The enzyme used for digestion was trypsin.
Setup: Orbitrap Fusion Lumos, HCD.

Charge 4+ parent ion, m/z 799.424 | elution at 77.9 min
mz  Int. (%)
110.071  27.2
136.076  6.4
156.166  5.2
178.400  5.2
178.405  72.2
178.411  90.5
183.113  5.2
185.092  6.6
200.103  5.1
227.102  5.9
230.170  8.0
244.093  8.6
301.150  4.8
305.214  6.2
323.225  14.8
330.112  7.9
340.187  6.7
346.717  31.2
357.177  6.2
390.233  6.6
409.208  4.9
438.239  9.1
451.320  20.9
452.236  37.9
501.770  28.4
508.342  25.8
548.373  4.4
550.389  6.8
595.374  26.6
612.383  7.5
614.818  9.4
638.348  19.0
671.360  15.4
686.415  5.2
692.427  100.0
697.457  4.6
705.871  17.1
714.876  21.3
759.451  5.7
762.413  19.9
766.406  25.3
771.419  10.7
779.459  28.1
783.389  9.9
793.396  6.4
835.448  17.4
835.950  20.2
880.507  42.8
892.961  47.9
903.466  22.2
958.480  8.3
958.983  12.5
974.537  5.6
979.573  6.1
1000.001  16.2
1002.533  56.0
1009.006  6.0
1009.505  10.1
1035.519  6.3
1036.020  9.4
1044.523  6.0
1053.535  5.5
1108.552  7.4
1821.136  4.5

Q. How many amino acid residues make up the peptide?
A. Number of residues: 24.

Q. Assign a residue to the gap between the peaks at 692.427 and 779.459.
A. Difference 87.032, in line with serine (S) (residue mass 87.032).

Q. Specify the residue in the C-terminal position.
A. Lysine, written K.

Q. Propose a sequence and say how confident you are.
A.
#1 [+304.2071]-FADQHVPEISIQDMTAQVTSPSGK[+304.2071] | 0.99

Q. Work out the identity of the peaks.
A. 451.320 -> y1 +K[+304.2071] | 508.342 -> y2 +G | 595.374 -> y3 +S | 692.427 -> y4 +P | 346.717 -> y4^2 | 779.459 -> y5 +S | 390.233 -> y5^2 | 880.507 -> y6 +T | 979.573 -> y7 +V | 638.348 -> b3 +[+304.2071]-FAD | 766.406 -> b4 +Q | 903.466 -> b5 +H | 452.236 -> b5^2 | 1002.533 -> b6 +V | 501.770 -> b6^2 | 614.818 -> b8^2 +PE | 671.360 -> b9^2 +I | 714.876 -> b10^2 +S | 771.419 -> b11^2 +I | 835.448 -> b12^2 +Q | 892.961 -> b13^2 +D | 958.480 -> b14^2 +M | 1009.006 -> b15^2 +T | 1044.523 -> b16^2 +A | 1108.552 -> b17^2 +Q | 762.413 -> b11-H2O^2 | 1000.001 -> b15-H2O^2 | 1035.519 -> b16-H2O^2 | 1036.020 -> b16-NH3^2 | 974.537 -> a6 | 185.092 -> int. SP | 200.103 -> int. AQ | 227.102 -> int. PE | 244.093 -> int. DQ | 301.150 -> int. TAQ | 340.187 -> int. PEI | 357.177 -> int. IQD | 110.071 -> imm. H | 305.214 -> cleaved tag | 835.950 -> b12^2 isotope | 958.983 -> b14^2 isotope | 1009.505 -> b15^2 isotope

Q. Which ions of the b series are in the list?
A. b3, b4, b5, b6, b8, b9, b10, b11, b12, b13, b14, b15, b16 and b17.